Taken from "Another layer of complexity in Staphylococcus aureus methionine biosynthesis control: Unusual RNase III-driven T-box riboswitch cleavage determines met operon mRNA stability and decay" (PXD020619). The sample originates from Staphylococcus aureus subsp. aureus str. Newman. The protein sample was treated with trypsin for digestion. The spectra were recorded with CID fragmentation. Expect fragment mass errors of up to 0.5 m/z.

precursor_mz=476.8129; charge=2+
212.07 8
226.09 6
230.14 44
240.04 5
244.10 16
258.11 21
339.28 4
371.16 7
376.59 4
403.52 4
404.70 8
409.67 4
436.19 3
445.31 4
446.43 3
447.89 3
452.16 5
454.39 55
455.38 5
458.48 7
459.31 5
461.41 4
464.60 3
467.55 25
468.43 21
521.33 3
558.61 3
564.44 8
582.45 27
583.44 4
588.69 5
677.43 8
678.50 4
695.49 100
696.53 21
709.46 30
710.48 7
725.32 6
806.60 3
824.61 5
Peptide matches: {"[Carbamidomethyl]-SLLKPLPK": "favoured"}
Neutral mass: 951.611 Da
Peak identities:
y2-H2O 226.09
a2 230.14
b2-H2O 240.04
y2 244.10
b2 258.11
y3-H2O 339.28
b3 371.16
y7 2+ 404.70
y4 454.39
y4 iso1 455.38
precursor-H2O 2+ 467.55
y5-H2O 564.44
y5 582.45
y5 iso1 583.44
y6-H2O 677.43
y6 695.49
y6 iso1 696.53
b6 709.46
b6 iso1 710.48
b7 806.60